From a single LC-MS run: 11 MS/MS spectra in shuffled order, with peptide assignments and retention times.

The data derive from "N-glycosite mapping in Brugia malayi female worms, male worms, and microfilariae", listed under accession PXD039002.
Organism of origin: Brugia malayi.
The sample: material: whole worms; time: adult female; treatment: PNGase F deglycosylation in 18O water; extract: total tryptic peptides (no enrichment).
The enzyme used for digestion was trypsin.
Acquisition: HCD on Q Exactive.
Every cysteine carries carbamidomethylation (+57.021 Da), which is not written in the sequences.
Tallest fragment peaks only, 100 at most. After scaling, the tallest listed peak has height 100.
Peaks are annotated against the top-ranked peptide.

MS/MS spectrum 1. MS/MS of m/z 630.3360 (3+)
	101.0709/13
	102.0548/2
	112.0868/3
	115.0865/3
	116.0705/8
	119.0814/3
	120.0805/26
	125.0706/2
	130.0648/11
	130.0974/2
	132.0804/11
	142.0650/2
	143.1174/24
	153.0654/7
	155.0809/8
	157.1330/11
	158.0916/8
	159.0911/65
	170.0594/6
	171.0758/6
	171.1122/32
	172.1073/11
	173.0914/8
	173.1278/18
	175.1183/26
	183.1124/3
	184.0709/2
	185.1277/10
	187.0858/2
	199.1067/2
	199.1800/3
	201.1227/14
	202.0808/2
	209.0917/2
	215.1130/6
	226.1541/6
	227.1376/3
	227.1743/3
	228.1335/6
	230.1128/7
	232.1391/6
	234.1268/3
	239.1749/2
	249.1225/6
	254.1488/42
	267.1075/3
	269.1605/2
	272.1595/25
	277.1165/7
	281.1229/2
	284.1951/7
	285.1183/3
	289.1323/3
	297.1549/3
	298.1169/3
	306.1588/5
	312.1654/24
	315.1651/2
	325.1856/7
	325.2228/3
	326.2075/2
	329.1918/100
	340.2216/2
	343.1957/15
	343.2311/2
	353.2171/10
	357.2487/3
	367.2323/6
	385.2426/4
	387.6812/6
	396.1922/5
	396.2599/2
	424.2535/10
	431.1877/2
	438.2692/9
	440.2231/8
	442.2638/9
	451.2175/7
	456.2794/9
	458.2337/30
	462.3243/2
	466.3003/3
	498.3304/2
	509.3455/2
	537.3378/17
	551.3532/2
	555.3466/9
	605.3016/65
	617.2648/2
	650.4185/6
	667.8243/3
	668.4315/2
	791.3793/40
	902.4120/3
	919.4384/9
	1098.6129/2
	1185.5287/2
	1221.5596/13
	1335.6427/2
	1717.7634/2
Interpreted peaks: y1 (175.12) | y2 (232.14) | y3 (329.19) | y4 (458.23) | y5 (605.30) | y6 (791.38) | y6^2+ (396.19) | y7 (919.44) | y11 (1221.56) | y12^2+ (667.82) | b2 (171.11) | b3 (272.16) | b5 (442.26) | b6 (555.35) | b7 (668.43) | b12 (1098.61) | y1-NH3 (158.09) | y2-NH3 (215.11) | y3-NH3 (312.17) | y4-H2O (440.22) | y6-NH3^2+ (387.68) | y7-NH3 (902.41) | y7-H2O^2+ (451.22) | b3-H2O (254.15) | b4-H2O (353.22) | b5-H2O (424.25) | b6-H2O (537.34) | b7-H2O (650.42) | a2 (143.12) | PG internal (155.08) | AI-CO internal (157.13) | AT internal (173.09) | TV-CO internal (173.13) | TV-H2O internal (183.11) | GGS-H2O internal (184.07) | AI internal (185.13) | IL-CO internal (199.18) | TV internal (201.12) | GGS internal (202.08) | IL internal (227.17) | LGG internal (228.13) | TQ internal (230.11) | FE-CO internal (249.12) | FE internal (277.12) | VAI internal (284.20) | LGGS internal (315.17) | ATVA internal (343.20) | TVAI internal (385.24) | FEPG internal (431.19) | immonium Q (101.07) | immonium E (102.05) | immonium R-NH3 (112.09) | immonium F (120.08) | immonium W (159.09)
What it could be:
1. VATVAILGGSTQWFEPGR	0.98
RT (min): 101.3

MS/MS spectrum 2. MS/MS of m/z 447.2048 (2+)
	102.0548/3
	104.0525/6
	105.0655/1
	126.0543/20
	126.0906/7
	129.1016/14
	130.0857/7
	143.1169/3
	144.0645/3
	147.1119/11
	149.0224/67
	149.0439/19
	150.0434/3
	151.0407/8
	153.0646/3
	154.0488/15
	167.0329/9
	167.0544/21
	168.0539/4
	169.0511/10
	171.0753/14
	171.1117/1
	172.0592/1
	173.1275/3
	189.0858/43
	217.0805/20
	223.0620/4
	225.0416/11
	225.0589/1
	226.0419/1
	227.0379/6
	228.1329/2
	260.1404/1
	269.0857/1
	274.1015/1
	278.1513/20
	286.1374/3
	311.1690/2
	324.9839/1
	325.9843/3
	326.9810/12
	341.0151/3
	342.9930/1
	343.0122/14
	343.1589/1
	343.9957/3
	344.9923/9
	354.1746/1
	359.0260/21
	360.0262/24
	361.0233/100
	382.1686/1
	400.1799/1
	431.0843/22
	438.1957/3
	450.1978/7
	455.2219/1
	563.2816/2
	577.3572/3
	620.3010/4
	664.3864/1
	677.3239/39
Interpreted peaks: y1 (147.11) | y2 (278.15) | y4 (450.20) | y5 (563.28) | y6 (620.30) | y7 (677.32) | b2 (217.08) | b3 (274.10) | y1-H2O (129.10) | y1-NH3 (130.09) | y2-H2O (260.14) | a2 (189.09) | precursor-H2O^2+ (438.20) | GGL internal (228.13) | LGD internal (286.14) | GLGD internal (343.16) | immonium E (102.05) | immonium M (104.05)
What it could be:
1. SEGGLGDMK	0.99
RT (min): 30.4

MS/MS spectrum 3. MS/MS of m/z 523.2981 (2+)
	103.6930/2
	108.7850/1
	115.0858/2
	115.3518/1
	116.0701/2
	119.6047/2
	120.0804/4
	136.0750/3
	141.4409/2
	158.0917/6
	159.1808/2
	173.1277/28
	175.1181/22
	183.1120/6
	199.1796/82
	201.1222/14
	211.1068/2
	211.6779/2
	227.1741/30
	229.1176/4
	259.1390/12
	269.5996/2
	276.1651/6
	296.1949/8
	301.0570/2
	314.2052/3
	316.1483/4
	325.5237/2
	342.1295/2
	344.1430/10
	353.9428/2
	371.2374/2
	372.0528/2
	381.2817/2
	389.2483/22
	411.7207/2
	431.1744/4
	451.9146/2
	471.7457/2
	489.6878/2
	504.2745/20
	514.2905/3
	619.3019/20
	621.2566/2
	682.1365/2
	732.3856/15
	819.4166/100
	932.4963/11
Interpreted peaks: y1 (175.12) | y2 (276.17) | y3 (389.25) | y4 (504.27) | y5 (619.30) | y6 (732.39) | y7 (819.42) | y8 (932.50) | b2 (227.17) | b3 (314.21) | y1-NH3 (158.09) | y2-NH3 (259.14) | y3-H2O (371.24) | b3-H2O (296.19) | a2 (199.18) | precursor-H2O^2+ (514.29) | LS-CO internal (173.13) | LS-H2O internal (183.11) | LS internal (201.12) | ID internal (229.12) | SID internal (316.15) | IDD internal (344.14) | SIDD internal (431.17)
What it could be:
1. LLSIDDITR	0.99
RT (min): 75.2

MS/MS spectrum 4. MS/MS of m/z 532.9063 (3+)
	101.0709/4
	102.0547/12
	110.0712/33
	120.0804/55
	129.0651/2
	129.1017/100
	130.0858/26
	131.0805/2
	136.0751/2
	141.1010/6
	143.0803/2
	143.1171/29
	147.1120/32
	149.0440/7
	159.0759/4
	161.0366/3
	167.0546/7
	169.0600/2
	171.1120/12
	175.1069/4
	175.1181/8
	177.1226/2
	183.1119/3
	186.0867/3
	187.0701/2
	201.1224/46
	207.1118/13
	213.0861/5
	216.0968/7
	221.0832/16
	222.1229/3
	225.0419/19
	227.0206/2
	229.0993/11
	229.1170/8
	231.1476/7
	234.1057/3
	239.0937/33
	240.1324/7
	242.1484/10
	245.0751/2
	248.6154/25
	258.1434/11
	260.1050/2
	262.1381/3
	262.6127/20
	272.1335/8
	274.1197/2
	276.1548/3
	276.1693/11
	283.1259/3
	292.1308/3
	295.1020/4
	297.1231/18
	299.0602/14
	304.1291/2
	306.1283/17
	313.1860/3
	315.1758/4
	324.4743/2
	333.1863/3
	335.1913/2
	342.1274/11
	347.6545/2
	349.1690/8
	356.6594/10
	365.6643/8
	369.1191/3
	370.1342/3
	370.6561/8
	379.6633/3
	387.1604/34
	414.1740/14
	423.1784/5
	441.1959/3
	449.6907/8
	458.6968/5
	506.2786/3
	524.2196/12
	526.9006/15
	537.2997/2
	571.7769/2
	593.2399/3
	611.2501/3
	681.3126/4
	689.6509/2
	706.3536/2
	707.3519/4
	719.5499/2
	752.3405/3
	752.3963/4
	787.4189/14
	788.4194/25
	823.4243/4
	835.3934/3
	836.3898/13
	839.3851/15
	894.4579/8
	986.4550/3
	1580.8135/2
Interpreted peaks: y1 (147.11) | y2 (262.14) | y3 (349.17) | y6 (681.31) | y8 (839.39) | y9 (986.46) | b2 (272.13) | b3 (387.16) | b4 (524.22) | b4^2+ (262.61) | b5 (611.25) | b5^2+ (306.13) | b6^2+ (379.66) | b7^2+ (423.18) | b8^2+ (458.70) | y1-H2O (129.10) | y1-NH3 (130.09) | b3-NH3 (370.13) | b5-H2O (593.24) | b5-H2O^2+ (297.12) | b6-H2O^2+ (370.66) | b7-H2O^2+ (414.17) | b8-H2O^2+ (449.69) | precursor-H2O^3+ (526.90) | immonium Q (101.07) | immonium H (110.07) | immonium F (120.08)
What it could be:
1. RDDHSFSAFGQSDK	0.99
RT (min): 38.1

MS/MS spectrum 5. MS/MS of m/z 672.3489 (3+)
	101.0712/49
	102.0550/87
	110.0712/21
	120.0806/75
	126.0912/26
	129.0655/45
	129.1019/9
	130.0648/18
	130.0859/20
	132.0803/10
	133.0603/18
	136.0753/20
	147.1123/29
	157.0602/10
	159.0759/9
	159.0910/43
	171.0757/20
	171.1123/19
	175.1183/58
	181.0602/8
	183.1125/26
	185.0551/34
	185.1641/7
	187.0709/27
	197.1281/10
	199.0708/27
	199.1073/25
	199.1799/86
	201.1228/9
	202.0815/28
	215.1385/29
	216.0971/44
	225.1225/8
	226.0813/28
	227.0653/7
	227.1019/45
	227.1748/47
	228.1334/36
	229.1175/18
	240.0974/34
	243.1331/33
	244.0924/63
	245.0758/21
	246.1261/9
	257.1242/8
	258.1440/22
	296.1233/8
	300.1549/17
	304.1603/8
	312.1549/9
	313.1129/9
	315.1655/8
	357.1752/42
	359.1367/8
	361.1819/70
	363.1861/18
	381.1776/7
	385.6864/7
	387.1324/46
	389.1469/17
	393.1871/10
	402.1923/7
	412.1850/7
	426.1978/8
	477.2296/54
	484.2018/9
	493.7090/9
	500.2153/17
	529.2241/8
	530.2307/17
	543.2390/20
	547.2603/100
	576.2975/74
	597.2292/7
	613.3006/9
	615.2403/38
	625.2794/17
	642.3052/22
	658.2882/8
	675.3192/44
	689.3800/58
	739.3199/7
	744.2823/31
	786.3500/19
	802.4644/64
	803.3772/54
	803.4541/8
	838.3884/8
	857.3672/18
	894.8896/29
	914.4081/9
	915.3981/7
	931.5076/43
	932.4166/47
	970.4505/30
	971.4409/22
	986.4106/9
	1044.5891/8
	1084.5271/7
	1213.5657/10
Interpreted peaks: y1 (147.11) | y3 (363.19) | y4 (477.23) | y5 (576.30) | y6 (689.38) | y7 (802.46) | y8 (931.51) | y9 (1044.59) | b2 (244.09) | b3 (357.18) | b5 (543.24) | b6 (642.31) | b9 (971.44) | b10 (1084.53) | b11 (1213.57) | y1-H2O (129.10) | y1-NH3 (130.09) | y2-H2O (258.14) | b2-H2O (226.08) | b2-NH3 (227.07) | b6-NH3 (625.28) | a2 (216.10) | ELG internal (300.15) | VQS internal (315.17) | immonium Q (101.07) | immonium E (102.06)
What it could be:
1. NELGEVQSNLELIVNSEK	0.99
RT (min): 104.0

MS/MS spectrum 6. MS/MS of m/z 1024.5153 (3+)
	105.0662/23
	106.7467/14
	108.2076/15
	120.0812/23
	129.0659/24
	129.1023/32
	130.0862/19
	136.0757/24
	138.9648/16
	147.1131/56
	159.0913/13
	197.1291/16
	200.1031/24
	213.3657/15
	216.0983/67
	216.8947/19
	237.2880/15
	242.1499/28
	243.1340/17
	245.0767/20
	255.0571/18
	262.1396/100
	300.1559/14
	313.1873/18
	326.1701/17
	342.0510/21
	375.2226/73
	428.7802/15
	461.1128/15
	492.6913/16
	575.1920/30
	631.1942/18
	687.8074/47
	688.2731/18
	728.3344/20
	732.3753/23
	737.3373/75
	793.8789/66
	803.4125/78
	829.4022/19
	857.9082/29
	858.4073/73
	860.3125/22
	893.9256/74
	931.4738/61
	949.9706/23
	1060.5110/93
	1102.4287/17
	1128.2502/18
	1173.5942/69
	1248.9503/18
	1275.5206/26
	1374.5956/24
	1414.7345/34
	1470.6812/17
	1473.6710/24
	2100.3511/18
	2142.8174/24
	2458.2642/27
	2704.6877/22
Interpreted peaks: y1 (147.11) | y2 (262.14) | y3 (375.22) | y6 (732.38) | y7 (803.41) | y8 (931.47) | y9 (1060.51) | y10 (1173.59) | y13 (1414.73) | b2 (216.10) | b5 (575.19) | b6 (688.27) | b8 (860.31) | b13 (1275.52) | b14 (1374.60) | b15 (1473.67) | y1-H2O (129.10) | y1-NH3 (130.09) | b11-NH3 (1102.43) | AG internal (129.07) | QA internal (200.10) | LAG internal (242.15) | EI internal (243.13) | DE internal (245.08) | EIG internal (300.16) | LAGA internal (313.19)
What it could be:
1. SQDDEIGDGTTGVVVLAGALLEQAEDLLDK	0.99
RT (min): 162.7

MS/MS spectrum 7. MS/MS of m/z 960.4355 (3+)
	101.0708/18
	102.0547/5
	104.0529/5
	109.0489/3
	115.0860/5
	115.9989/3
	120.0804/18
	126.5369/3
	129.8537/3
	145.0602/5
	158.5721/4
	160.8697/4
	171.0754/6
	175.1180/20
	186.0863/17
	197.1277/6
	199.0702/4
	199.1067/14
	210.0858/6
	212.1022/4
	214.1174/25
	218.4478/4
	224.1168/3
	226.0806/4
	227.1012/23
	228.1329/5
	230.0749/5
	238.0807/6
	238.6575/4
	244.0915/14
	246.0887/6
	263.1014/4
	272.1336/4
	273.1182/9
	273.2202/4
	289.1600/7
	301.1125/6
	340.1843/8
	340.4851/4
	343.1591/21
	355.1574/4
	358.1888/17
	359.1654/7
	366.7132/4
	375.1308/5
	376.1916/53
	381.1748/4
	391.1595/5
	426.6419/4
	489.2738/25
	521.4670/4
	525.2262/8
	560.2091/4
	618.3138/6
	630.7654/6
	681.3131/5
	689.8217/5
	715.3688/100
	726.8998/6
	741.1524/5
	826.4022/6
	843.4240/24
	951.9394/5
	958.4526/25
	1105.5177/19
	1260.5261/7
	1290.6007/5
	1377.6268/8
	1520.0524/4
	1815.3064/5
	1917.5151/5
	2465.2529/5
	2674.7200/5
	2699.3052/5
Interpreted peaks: y1 (175.12) | y2 (289.16) | y3 (376.19) | y4 (489.27) | y5 (618.31) | y6 (715.37) | y6^2+ (358.19) | y7 (843.42) | y8 (958.45) | y9 (1105.52) | y11 (1290.60) | y12 (1377.63) | b2 (214.12) | b3 (343.16) | b11 (1260.53) | y2-NH3 (272.13) | y3-NH3 (359.17) | y7-NH3 (826.40) | SG internal (145.06) | GQ internal (186.09) | PE-CO internal (199.11) | NE-H2O internal (226.08) | PE internal (227.10) | NL internal (228.13) | DN internal (230.07) | NE internal (244.09) | MN internal (246.09) | FD internal (263.10) | SGQ internal (273.12) | ADN internal (301.11) | PEI internal (340.18) | QPE internal (355.16) | NEM internal (375.13) | QFD internal (391.16) | immonium Q (101.07) | immonium E (102.05) | immonium M (104.05) | immonium F (120.08)
What it could be:
1. VNEMNMQADNLLESGQFDQPEISNR	0.99
RT (min): 90.8

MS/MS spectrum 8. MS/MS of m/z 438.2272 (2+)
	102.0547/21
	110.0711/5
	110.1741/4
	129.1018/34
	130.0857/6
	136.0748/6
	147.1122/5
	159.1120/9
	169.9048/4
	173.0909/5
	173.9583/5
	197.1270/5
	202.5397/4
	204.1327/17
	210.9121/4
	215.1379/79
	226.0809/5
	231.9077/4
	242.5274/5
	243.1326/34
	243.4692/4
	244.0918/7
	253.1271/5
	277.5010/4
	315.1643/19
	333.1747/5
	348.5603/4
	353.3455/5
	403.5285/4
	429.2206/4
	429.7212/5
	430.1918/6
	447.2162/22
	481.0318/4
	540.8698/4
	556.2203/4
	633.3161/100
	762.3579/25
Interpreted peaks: y1 (147.11) | y2 (204.13) | y3 (333.17) | y4 (447.22) | y6 (633.32) | y7 (762.36) | b2 (243.13) | y1-H2O (129.10) | y1-NH3 (130.09) | y3-H2O (315.16) | y4-NH3 (430.19) | a2 (215.14) | precursor-H2O^2+ (429.22) | NE-H2O internal (226.08) | NE internal (244.09) | immonium E (102.05)
What it could be:
1. LESVNEGK	0.99
RT (min): 19.3

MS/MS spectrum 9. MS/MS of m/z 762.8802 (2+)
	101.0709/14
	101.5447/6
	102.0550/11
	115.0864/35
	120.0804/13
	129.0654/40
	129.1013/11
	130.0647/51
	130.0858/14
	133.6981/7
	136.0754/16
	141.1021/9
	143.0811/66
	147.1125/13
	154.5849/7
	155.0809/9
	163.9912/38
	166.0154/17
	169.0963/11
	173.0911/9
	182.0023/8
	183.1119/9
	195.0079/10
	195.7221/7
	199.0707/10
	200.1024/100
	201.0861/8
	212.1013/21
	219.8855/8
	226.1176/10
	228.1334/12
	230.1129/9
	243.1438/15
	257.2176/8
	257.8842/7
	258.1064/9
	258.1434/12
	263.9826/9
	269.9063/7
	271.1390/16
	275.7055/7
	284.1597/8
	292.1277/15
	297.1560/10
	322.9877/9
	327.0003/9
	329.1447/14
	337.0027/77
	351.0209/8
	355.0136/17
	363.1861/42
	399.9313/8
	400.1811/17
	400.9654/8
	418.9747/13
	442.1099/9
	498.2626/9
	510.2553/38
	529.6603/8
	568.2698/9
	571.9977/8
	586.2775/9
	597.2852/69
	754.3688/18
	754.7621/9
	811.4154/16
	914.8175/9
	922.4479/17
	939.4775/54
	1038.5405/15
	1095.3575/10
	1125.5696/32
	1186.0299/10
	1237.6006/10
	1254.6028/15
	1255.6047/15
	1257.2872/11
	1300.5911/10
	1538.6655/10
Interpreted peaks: y1 (147.11) | y3 (363.19) | y4 (510.26) | y5 (597.29) | y7 (811.42) | y8 (939.48) | y9 (1038.54) | y10 (1125.57) | b2 (143.08) | b3 (200.10) | b4 (271.14) | b5 (400.18) | b7 (586.28) | y1-H2O (129.10) | y1-NH3 (130.09) | y2-H2O (258.14) | y8-NH3 (922.45) | y11-NH3 (1237.60) | b7-H2O (568.27) | a2 (115.09) | a4 (243.14) | precursor-NH3^2+ (754.37) | AG internal (129.07) | AE-CO internal (173.09) | AE internal (201.09) | QT-H2O internal (212.10) | VQ internal (228.13) | QT internal (230.11) | GAE internal (258.11) | AGAE internal (329.14) | immonium Q (101.07) | immonium E (102.06) | immonium F (120.08)
What it could be:
1. AAGAESVQTISFSEK	0.99
RT (min): 56.7

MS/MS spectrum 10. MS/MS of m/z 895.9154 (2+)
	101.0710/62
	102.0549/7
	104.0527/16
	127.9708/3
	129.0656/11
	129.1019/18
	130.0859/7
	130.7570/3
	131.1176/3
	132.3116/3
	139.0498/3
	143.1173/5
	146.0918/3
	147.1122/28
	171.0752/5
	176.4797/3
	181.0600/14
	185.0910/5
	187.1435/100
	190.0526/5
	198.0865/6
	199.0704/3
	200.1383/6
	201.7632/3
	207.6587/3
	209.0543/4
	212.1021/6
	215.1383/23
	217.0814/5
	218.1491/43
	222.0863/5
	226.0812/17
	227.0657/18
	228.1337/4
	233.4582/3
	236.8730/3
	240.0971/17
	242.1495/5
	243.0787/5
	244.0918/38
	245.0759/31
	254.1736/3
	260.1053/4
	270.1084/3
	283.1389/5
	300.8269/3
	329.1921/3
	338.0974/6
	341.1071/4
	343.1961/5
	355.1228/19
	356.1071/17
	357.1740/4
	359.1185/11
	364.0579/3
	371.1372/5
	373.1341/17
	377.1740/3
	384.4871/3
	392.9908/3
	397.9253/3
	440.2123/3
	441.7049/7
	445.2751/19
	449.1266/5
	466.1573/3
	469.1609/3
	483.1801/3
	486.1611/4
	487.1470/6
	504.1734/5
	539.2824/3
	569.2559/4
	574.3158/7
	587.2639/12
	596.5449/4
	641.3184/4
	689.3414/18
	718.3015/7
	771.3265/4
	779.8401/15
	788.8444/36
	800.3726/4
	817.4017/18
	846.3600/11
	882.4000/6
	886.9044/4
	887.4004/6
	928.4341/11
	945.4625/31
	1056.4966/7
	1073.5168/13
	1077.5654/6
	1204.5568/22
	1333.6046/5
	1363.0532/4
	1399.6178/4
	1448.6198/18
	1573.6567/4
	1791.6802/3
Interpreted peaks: y1 (147.11) | y2 (218.15) | y4 (445.28) | y5 (574.32) | y6 (689.34) | y7 (817.40) | y8 (945.46) | y9 (1073.52) | y10 (1204.56) | y11 (1333.60) | y12 (1448.62) | y13^2+ (788.84) | b2 (215.14) | b3 (343.20) | b5 (587.26) | b6 (718.30) | b7 (846.36) | y1-H2O (129.10) | y1-NH3 (130.09) | y2-H2O (200.14) | y7-NH3 (800.37) | y8-NH3 (928.43) | y9-NH3 (1056.50) | y13-H2O^2+ (779.84) | b4-H2O (440.21) | b5-H2O (569.26) | a2 (187.14) | precursor-H2O^2+ (886.90) | precursor-NH3^2+ (887.40) | DE-CO internal (217.08) | DE-H2O internal (227.07) | NI internal (228.13) | LQ internal (242.15) | QD internal (244.09) | DE internal (245.08) | MQ internal (260.11) | DEN-H2O internal (341.11) | QDE-H2O internal (355.12) | LQD internal (357.17) | DEN internal (359.12) | QDE internal (373.13) | QDEM internal (504.17) | immonium Q (101.07) | immonium E (102.05) | immonium M (104.05)
What it could be:
1. TLQDEMQQQDENIAK	0.99
RT (min): 55.6

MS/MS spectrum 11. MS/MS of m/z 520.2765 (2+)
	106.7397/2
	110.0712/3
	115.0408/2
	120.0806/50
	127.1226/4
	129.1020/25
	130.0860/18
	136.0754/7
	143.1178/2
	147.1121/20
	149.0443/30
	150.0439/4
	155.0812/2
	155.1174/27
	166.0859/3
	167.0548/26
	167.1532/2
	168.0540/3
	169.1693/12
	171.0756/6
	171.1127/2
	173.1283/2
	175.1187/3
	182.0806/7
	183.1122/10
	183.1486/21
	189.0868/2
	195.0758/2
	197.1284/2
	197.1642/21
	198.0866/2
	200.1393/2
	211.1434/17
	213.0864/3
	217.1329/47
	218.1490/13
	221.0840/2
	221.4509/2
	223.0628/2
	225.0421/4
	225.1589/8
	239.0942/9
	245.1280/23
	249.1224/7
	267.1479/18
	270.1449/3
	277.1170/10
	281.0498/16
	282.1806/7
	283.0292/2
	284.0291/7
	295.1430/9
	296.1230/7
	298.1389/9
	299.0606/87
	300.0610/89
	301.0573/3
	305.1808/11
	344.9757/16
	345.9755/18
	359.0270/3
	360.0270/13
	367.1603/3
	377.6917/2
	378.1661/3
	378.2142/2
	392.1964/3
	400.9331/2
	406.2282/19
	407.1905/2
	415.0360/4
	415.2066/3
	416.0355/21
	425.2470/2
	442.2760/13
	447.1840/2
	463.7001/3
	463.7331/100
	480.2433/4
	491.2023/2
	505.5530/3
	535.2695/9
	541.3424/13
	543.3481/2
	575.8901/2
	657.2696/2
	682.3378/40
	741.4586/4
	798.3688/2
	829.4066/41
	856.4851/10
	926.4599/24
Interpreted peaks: y1 (147.11) | y2 (218.15) | y3 (305.18) | y4 (406.23) | y5 (535.27) | y6 (682.34) | y7 (829.41) | y7^2+ (415.21) | y8 (926.46) | y8^2+ (463.73) | b2 (211.14) | y1-H2O (129.10) | y1-NH3 (130.09) | y2-H2O (200.14) | a2 (183.15) | FET internal (378.17) | PFF internal (392.20) | immonium F (120.08)
What it could be:
1. IPFFETSAK	0.99
RT (min): 67.5